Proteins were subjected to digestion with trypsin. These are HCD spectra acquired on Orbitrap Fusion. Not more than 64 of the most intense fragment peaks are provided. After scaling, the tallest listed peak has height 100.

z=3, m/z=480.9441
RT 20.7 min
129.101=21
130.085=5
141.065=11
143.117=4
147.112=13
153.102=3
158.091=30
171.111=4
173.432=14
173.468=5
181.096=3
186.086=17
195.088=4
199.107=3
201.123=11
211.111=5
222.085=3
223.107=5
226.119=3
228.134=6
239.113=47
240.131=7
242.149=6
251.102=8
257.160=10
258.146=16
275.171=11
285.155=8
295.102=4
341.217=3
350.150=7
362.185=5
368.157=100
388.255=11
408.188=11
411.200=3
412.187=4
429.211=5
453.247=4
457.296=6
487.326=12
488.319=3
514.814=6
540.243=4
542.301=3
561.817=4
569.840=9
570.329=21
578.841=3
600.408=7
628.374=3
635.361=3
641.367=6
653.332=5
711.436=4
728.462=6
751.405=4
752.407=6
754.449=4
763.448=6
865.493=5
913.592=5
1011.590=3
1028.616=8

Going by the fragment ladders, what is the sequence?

The precursor ion at m/z 480.9441 carries charge 3+, so its neutral mass is 1439.810 Da.

y series from the C-terminal end, starting value H2O + H+ (19.018):
y1 147.112: +128.094 = K
y2 275.171: +128.059 = Q
y3 388.255: +113.084 = L/I
y4 487.326: +99.071 = V
y5 600.408: +113.082 = L/I
y6 728.462: +128.054 = Q
y8 913.592: +185.130 = a gap that could be G + K
y9 1028.616: +115.024 = a gap consistent with D
Last y ion to whole peptide (MH+): 412.20 = an open gap

The b series is read from the N-terminus and starts from a proton (1.007):
b2 186.086: +185.079 = a gap that could be A + N, or G + Q
b3 285.155: +99.069 = V

Given the precursor mass, the b ion at 285.155 and the y ion at 1028.616 break bonds that are 128.05 apart: Q

Partial sequence: <gap 185.079>VQ<gap 115.024><gap 185.130>QLVLQK. L stands for leucine or isoleucine, which have the same mass.

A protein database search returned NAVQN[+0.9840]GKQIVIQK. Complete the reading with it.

NA accounts for the 185.079 gap (calc. 185.080).
N[+0.9840] accounts for the 115.024 gap (calc. 115.027).
GK accounts for the 185.130 gap (calc. 185.116).
Whole peptide: calculated 1439.810 Da, measured 1439.810.

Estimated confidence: near certain
Assignments: 129.101 y1-H2O, 130.085 y1-NH3, 147.112 y1, 158.091 a2, 186.086 b2, 257.160 a3, 258.146 y2-NH3, 275.171 y2, 285.155 b3, 341.217 int QIV, 388.255 y3, 429.211 int QN[+0.9840]GK, 457.296 y8^2, 487.326 y4, 514.814 y9^2, 570.329 y10-NH3^2, 578.841 y10^2, 600.408 y5, 628.374 y11^2, 711.436 y6-NH3, 728.462 y6, 913.592 y8, 1011.590 y9-NH3, 1028.616 y9